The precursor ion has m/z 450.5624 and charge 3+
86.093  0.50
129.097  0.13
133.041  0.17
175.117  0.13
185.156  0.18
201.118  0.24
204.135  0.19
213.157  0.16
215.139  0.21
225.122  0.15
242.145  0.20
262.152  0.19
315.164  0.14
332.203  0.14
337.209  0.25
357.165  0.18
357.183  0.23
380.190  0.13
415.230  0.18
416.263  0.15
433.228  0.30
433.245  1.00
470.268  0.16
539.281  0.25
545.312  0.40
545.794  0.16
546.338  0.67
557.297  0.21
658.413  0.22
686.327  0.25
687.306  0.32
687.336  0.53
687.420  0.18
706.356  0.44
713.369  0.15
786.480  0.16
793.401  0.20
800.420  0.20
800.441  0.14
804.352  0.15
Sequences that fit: {"LQDLSSC(+57.02)ITQGK": 0.99}
Formula: C55H96N16O21S
Theoretical neutral mass: 1348.6657 Da
Backbone bonds with an ion: 7 of 11
Organism: Homo sapiens
Assignments: y_4 433.25; y_5 546.34; y_6 706.36; b_5-H2O 539.28; b_3 357.18; b_5 557.30; y_7 793.40; y_2 204.14; y_4-H2O 415.23; b_4 470.27; b_2-NH3 225.12; b_7 804.35; y_3-NH3 315.16

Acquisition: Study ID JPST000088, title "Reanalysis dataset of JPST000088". The sample derives from Homo sapiens. Cleavage enzyme: trypsin. Acquisition was done on TripleTOF 5600.